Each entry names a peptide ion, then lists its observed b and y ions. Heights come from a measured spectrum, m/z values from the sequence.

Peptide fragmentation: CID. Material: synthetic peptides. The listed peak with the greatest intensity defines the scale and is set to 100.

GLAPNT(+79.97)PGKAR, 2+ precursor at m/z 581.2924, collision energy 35
171.113 1 b2
175.119 1 y1
242.150 3 b3
246.156 5 y2
374.251 6 y3
412.195 32 y7^2+
431.272 1 y4
453.246 2 b5
460.721 100 y8^2+
496.240 49 y9^2+
528.325 45 y5
552.782 8 y10^2+
634.260 1 b6
709.339 2 y6
731.312 7 b7
823.382 2 y7
916.429 3 b9
920.435 12 y8
987.466 2 b10
991.472 1 y9

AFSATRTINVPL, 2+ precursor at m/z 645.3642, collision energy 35
229.155 42 y2
328.223 5 y3
442.266 2 y4
457.277 2 y8^2+
481.756 2 b9^2+
531.291 12 b10^2+
555.350 1 y5
579.817 13 b11^2+
634.331 1 b6
735.378 2 b7
812.499 3 y7
848.462 7 b8
913.547 4 y8
962.505 9 b9
1061.574 100 b10
1071.616 2 y10

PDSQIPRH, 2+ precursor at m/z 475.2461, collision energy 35
156.077 25 y1
213.087 18 b2
300.119 8 b3
312.178 5 y2
369.206 30 y6^2+
397.711 12 b7^2+
409.231 100 y3
426.720 10 y7^2+
428.178 15 b4
522.315 20 y4
541.262 32 b5
638.314 2 b6
650.373 8 y5
737.405 38 y6
794.416 15 b7
852.432 8 y7

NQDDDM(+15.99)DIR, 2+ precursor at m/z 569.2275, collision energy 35
175.119 15 y1
243.109 18 b2
288.203 30 y2
358.136 6 b3
403.230 9 y3
473.163 18 b4
512.206 21 y8^2+
550.265 21 y4
588.190 6 b5
665.292 15 y5
735.225 3 b6
780.319 27 y6
850.252 21 b7
895.346 100 y7
963.336 9 b8

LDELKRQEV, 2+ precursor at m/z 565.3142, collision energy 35
229.118 34 b2
330.195 7 y5^2+
358.161 40 b3
375.187 5 y3
378.224 3 b6^2+
386.737 26 y6^2+
442.253 99 b7^2+
451.259 100 y7^2+
471.245 13 b4
506.775 49 b8^2+
508.772 57 y8^2+
531.289 51 y4
599.340 2 b5
659.383 49 y5
755.441 12 b6
772.468 31 y6
883.500 9 b7
901.510 11 y7
1016.537 2 y8

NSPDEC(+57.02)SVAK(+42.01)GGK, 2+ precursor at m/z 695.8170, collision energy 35
261.156 6 y3
414.162 2 b4
424.718 3 y8^2+
431.261 3 y4
502.298 12 y5
543.205 2 b5
595.280 100 y11^2+
601.367 4 y6
622.764 3 b12^2+
638.796 11 y12^2+
688.399 4 y7
848.429 5 y8
889.336 4 b8
960.373 1 b9
977.472 4 y9
1092.499 2 y10
1130.478 6 b10
1189.552 9 y11
1244.521 1 b12

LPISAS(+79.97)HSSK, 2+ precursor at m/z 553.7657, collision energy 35
211.144 17 b2
234.145 9 y2
324.228 13 b3
392.155 1 y7^2+
393.681 6 b7^2+
411.260 4 b4
437.197 1 b8^2+
448.697 100 y8^2+
458.236 7 y4
480.713 3 b9^2+
482.297 9 b5
497.224 95 y9^2+
625.234 10 y5
649.296 5 b6
696.271 10 y6
783.303 33 y7
873.387 3 b8
896.387 18 y8
960.419 18 b9
993.440 2 y9

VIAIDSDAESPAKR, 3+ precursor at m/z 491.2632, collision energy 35
213.160 7 b2
284.197 1 b3
538.254 4 y10^2+
594.796 5 y11^2+
630.315 100 y12^2+
687.378 4 y6

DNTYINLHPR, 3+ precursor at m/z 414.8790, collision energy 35
230.077 23 b2
272.172 10 y2
318.682 6 y5^2+
331.125 6 b3
375.224 45 y6^2+
409.231 32 y3
456.756 48 y7^2+
507.280 100 y8^2+

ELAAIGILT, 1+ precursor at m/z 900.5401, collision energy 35
385.208 5 b4
498.292 12 b5
516.339 6 y5
555.314 37 b6
587.376 5 y6
658.413 3 y7
668.398 100 b7
781.482 86 b8

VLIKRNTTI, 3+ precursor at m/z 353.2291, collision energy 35
132.102 6 y1
213.160 9 b2
326.244 13 b3
423.264 100 y7^2+
454.339 57 b4
463.793 8 b8^2+
479.806 57 y8^2+

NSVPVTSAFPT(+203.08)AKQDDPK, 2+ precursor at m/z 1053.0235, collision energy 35
359.193 3 y3
602.278 6 y5
685.352 4 b7
710.851 4 y11^2+
730.373 6 y6
754.367 3 y12^2+
756.389 5 b8
801.410 100 y7
804.891 2 y13^2+
816.417 50 b14^2+
854.425 2 y14^2+
902.952 66 y15^2+
903.457 25 b9
931.444 1 b16^2+
952.486 56 y16^2+
979.971 3 b17^2+
1000.510 7 b10
1304.637 7 b11
1503.769 1 b13
1507.728 1 y12
1608.775 5 y13
1631.828 1 b14
1707.844 2 y14
1746.854 7 b15
1804.896 7 y15
1861.881 93 b16

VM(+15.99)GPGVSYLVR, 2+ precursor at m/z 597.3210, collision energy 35
175.119 2 y1
247.111 12 b2
274.187 3 y2
304.133 5 b3
387.271 4 y3
445.758 2 y8^2+
458.207 5 b5
474.269 10 y9^2+
547.787 26 y10^2+
550.335 7 y4
557.275 14 b6
637.367 38 y5
644.307 2 b7
736.435 5 y6
793.457 4 y7
807.371 1 b8
890.509 18 y8
920.455 3 b9
947.531 100 y9
1019.523 5 b10